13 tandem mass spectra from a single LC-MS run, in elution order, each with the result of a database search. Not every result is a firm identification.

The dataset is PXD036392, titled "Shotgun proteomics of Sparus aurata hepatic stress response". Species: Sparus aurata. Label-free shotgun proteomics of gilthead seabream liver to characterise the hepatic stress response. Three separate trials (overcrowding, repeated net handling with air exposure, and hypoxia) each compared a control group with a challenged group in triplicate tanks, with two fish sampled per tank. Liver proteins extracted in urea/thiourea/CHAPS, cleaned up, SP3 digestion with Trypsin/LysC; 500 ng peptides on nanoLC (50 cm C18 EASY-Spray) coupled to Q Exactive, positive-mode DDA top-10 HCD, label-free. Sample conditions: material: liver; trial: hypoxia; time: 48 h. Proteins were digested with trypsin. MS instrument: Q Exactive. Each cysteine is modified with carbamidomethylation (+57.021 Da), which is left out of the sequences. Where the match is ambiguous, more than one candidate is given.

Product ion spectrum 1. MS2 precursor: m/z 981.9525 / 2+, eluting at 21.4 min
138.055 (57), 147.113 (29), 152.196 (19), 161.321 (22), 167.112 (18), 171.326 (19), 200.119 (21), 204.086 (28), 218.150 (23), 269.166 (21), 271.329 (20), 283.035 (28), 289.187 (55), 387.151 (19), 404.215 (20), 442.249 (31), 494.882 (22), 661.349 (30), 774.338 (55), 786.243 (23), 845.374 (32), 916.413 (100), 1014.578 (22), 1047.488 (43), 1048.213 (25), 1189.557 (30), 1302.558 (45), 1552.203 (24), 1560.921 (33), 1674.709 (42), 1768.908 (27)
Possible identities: {"RAEAGSSDAAPSSDGSLDAAK": 0.90}
Modified residues: none; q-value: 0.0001; Stretches of unproven order: R1-D8, P11-D14, G15-L17
Marked peaks: y1 at 147.11 | y2 at 218.15 | y3 at 289.19 | y4 at 404.22 | y7 at 661.35 | y11 at 1047.49 | y13 at 1189.56 | b8 at 774.34 | b9 at 845.37 | b10 at 916.41 | b14 at 1302.56 | b18 at 1674.71 | int PSSD at 387.15

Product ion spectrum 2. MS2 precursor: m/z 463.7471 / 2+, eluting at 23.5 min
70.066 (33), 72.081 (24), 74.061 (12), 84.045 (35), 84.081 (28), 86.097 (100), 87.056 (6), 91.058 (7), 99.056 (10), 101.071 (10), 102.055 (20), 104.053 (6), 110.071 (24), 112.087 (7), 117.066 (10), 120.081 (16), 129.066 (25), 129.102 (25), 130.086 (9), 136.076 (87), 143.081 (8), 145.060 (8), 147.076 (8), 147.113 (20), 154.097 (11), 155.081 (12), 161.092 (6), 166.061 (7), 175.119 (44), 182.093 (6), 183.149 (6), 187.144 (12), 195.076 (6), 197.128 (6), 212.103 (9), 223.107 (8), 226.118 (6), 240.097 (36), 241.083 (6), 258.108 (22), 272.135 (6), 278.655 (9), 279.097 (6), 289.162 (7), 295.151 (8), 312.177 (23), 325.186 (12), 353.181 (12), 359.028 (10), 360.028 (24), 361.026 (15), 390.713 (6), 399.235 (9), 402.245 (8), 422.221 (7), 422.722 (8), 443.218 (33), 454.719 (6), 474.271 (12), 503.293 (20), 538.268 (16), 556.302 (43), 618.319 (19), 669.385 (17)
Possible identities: {"EQILMHR": 0.90}
Modified residues: none; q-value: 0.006; Stretches of unproven order: E1-Q2
Marked peaks: y1 at 175.12 | y2 at 312.18 | y3 at 443.22 | y4 at 556.30 | y4^2 at 278.66 | y5 at 669.39 | b2 at 258.11 | y2-NH3 at 295.15 | y6-NH3^2 at 390.71 | b2-H2O at 240.10 | b2-NH3 at 241.08 | b3-H2O at 353.18 | a1 at 102.06 | imm E-H2O at 84.05 | imm L/I at 86.10 | imm Q at 101.07 | imm M at 104.05 | imm H at 110.07 | imm R-NH3 at 112.09

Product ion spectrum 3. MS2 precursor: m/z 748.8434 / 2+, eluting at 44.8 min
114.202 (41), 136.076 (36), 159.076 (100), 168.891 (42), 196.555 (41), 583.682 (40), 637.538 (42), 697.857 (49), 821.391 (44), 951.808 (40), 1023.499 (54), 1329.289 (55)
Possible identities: {"TGAEDYCIQGQVR": 0.60}
Marked peaks: y8 at 1023.50 | b2 at 159.08 | imm Y at 136.08

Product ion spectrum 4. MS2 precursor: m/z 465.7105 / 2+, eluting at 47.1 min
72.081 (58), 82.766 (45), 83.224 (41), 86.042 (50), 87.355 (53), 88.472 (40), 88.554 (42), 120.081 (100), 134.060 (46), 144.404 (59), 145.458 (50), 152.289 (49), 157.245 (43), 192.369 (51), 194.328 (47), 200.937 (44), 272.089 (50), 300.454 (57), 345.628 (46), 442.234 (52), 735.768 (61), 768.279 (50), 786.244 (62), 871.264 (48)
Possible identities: unidentified

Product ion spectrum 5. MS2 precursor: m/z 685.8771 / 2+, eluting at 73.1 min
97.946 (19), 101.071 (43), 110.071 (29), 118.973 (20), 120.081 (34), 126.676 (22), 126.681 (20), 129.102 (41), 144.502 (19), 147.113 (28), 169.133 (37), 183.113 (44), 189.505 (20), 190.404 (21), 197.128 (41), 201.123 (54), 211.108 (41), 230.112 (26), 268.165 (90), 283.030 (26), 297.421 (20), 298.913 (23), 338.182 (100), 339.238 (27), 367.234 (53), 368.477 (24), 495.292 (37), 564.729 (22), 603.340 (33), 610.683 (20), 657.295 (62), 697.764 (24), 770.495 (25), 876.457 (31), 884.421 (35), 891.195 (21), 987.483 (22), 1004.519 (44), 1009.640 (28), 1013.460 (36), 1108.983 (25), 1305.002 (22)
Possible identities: {"GPIVQRAMELEK": 0.90}
Modified residues: none; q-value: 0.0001; Stretches of unproven order: G1-I3, R6-E11
Marked peaks: y1 at 147.11 | y7 at 876.46 | y8 at 1004.52 | b3 at 268.17 | b4 at 367.23 | b5 at 495.29 | y1-H2O at 129.10 | y8-NH3 at 987.48 | a4 at 339.24 | imm Q at 101.07

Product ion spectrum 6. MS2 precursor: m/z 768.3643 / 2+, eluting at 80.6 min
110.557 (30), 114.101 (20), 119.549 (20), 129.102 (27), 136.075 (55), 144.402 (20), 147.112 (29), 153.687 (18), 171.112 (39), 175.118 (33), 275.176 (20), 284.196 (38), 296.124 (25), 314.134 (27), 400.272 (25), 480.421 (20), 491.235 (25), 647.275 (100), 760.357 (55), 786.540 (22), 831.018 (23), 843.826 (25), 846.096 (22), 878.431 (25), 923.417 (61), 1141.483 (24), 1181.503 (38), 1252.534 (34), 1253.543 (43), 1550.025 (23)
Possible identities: not identified

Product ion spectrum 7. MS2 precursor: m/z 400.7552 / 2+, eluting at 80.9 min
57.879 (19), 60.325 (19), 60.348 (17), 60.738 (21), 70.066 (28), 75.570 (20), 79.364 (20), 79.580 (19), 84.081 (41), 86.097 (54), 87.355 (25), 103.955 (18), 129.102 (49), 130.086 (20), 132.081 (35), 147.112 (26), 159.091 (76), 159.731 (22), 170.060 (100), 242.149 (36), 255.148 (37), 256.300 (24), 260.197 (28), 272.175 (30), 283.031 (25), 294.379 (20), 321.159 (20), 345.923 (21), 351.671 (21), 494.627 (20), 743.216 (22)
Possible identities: unassigned

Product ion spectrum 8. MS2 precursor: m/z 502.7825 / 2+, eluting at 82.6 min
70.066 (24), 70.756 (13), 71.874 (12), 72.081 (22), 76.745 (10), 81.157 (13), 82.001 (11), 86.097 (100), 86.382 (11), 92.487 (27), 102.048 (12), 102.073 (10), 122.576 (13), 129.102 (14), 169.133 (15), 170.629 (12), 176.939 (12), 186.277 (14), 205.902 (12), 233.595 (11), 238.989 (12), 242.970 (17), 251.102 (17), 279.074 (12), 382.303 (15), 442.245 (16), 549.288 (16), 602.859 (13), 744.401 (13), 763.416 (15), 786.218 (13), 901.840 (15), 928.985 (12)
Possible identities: unassigned

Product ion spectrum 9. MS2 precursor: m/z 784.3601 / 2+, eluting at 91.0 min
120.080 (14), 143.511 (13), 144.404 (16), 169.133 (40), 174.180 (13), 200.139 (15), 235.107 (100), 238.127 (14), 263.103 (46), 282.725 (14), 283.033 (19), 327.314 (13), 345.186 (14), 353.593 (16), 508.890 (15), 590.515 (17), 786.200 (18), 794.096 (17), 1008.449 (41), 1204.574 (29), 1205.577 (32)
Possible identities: unassigned

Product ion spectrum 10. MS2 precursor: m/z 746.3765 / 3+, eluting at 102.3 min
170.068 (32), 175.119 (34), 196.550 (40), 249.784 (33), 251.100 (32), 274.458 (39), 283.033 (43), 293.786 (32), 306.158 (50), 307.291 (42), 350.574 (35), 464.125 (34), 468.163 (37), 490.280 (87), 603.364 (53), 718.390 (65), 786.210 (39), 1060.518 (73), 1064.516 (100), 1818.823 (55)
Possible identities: {"ITVHPGWTGDLGNGNDIAIMR": 0.90}
Modified residues: none; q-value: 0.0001; Stretches of unproven order: I1-D10, G12-N15, A18-I19
Marked peaks: y1 at 175.12 | y2 at 306.16 | y4 at 490.28 | y5 at 603.36 | y6 at 718.39 | y10 at 1060.52 | b10 at 1064.52

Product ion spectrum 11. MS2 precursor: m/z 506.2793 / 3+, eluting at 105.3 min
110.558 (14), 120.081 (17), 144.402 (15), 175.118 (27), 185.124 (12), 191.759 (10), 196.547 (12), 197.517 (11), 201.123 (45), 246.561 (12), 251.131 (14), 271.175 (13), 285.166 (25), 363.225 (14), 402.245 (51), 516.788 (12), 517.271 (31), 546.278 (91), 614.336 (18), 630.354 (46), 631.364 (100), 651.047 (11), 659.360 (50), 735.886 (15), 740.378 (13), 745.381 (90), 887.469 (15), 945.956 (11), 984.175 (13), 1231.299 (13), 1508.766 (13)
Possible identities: {"RQFNLLDIDNLR": 0.99}
Modified residues: none; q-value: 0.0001; Stretches of unproven order: R1-Q2, F3-N4, N10-L11
Marked peaks: y1 at 175.12 | y3 at 402.25 | y4 at 517.27 | y5 at 630.35 | y6 at 745.38 | b2 at 285.17 | b4 at 546.28 | b5 at 659.36 | b7 at 887.47 | y2-NH3 at 271.18 | a5 at 631.36 | imm F at 120.08

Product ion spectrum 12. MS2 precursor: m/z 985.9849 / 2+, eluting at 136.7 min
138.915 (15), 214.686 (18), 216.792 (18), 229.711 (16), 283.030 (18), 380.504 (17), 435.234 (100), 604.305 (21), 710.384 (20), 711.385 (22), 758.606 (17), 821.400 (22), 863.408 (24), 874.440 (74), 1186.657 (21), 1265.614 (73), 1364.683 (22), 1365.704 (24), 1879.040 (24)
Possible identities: {"FFGPGTVYDLPLNDPYR": 0.90}
Modified residues: none; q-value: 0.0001; Stretches of unproven order: F1-T6, Y8-L10, P11-D14, P15-R17
Marked peaks: y3 at 435.23 | y7 at 874.44 | y10 at 1265.61 | y11 at 1364.68

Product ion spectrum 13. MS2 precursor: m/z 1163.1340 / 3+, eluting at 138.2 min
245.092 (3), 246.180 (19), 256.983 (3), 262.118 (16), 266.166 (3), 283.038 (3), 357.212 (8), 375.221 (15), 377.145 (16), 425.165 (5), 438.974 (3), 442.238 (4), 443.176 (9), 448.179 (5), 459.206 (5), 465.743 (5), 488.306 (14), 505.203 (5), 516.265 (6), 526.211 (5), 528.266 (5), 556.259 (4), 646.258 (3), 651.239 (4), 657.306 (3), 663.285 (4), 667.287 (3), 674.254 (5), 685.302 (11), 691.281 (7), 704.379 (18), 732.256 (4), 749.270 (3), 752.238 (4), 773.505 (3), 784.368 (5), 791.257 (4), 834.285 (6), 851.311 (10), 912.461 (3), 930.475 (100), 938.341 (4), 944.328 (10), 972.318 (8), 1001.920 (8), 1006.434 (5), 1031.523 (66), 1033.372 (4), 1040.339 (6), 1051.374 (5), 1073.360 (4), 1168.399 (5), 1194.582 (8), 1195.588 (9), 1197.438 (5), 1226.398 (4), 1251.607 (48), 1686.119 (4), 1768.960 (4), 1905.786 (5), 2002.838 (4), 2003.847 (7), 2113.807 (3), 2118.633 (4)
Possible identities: unassigned